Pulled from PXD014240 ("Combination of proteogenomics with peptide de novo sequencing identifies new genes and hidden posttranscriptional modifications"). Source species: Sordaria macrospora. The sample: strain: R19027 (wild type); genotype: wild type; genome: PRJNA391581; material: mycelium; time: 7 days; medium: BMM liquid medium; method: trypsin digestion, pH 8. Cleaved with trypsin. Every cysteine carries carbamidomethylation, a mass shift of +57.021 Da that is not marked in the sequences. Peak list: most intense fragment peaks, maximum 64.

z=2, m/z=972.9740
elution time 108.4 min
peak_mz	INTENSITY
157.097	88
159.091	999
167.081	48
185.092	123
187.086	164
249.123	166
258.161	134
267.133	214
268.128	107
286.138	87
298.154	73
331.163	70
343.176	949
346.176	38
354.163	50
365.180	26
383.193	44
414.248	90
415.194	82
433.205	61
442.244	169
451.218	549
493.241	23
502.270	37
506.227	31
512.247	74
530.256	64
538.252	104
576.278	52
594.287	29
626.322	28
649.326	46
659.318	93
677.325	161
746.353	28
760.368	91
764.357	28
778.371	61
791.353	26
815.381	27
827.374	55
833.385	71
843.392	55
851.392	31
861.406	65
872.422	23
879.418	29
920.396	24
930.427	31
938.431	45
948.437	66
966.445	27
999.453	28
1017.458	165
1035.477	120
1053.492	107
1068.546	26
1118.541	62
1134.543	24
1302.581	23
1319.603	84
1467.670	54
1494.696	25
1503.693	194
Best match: GVWVPSPTFFTTSSPSTF (confidence 99%)
PTMs: none; Monoisotopic mass: 1943.9305 Da; Precursor error: +1.5 ppm; Bonds covered: 9 of 17; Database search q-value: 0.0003; Neutral mass: 1943.933 Da
Assigned peaks: {"159.091": "imm(W)", "343.176": "b3", "451.218": "y4", "267.133": "y2", "1503.693": "y14", "442.244": "b4", "249.123": "y2-18", "677.325": "int(PSPTFF)", "185.092": "int(PS)", "268.128": "int(SPT-18)", "538.252": "y5", "414.248": "a4", "157.097": "b2", "286.138": "int(SPT)", "1319.603": "y12", "530.256": "int(PSPTF)", "433.205": "y4-18", "827.374": "y8", "354.163": "y3", "167.081": "int(PS-18)", "383.193": "int(PSPT)", "346.176": "int(PTF)", "594.287": "int(PTFFT)", "626.322": "b6", "493.241": "int(PTFF)"}